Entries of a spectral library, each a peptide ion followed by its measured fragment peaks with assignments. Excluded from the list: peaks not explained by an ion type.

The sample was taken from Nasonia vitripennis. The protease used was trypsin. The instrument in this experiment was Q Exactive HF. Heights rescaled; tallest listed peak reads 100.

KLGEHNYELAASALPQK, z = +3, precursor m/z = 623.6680
129.102	23	y1-H2O
130.087	5	y1-NH3
136.076	14	imm. Y
147.113	6	y1
185.128	5	LA internal
226.118	24	PQ internal
340.178	11	b6++
354.213	7	y3-H2O
372.223	100	y3
421.708	11	b7++
477.719	7	b8-NH3++
485.310	12	y4
486.232	42	b8++
534.263	6	b9-NH3++
542.774	23	b9++
565.308	9	b5
569.780	5	b10-NH3++
578.292	19	b10++
613.810	6	b11++
643.377	37	y6
648.323	8	b12-H2O++
679.351	9	b6
714.414	42	y7
785.450	36	y8
898.534	18	y9
971.457	26	b8
1084.533	6	b9
1155.575	5	b10
Conf.: high, 99%